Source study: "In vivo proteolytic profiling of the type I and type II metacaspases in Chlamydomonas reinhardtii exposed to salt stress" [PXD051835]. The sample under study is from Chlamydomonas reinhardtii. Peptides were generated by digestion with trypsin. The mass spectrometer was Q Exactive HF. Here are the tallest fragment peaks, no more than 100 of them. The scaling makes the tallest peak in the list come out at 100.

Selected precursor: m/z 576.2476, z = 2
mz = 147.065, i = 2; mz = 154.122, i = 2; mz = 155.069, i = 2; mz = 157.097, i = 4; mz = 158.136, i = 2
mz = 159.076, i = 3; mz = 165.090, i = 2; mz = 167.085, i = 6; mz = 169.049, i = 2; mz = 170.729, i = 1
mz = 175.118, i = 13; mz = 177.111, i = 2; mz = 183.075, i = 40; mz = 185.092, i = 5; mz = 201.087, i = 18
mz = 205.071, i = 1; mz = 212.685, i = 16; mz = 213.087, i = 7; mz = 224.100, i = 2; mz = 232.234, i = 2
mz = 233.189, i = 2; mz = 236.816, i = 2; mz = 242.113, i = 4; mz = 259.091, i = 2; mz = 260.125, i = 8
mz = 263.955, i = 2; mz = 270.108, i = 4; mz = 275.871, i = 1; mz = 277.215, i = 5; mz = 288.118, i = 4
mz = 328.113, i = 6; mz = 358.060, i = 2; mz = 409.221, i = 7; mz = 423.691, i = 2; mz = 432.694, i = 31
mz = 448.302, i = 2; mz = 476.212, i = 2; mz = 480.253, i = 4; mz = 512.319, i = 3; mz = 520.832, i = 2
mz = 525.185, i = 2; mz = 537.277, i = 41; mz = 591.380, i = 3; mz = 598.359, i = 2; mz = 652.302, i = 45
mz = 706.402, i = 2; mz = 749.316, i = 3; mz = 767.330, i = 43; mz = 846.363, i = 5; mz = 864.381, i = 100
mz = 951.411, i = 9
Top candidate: [Acetyl]-SASPDDGASFR (prob. 90%)
Modified residues: acetylation on the N-terminus
Calculated monoisotopic mass: 1150.4891 Da
Error: -7.3 ppm
Cleavages seen: 8 of 10
Source protein: protein-serine/threonine phosphatase (CHLRE_03g211073v5, A0A2K3DZX3)
Protein positions: 2-12
Taxon: Chlamydomonas reinhardtii
Measured neutral mass: 1150.481 Da
Explained peaks:
y1 +R 175.118
y3 +SF 409.221
y4 +A 480.253
y5 +G 537.277
y6 +D 652.302
y7 +D 767.330
y8 +P 864.381
y8++ 432.694
y9 +S 951.411
y9++ 476.212
b2 +[Acetyl]-SA 201.087
b3 +S 288.118
y7-H2O 749.316
y8-H2O 846.363
y8-H2O++ 423.691
b2-H2O 183.075
b3-H2O 270.108
a3 260.125
int. SP-CO 157.097
int. AS 159.076
int. SP 185.092
int. PD 213.087
int. PDD 328.113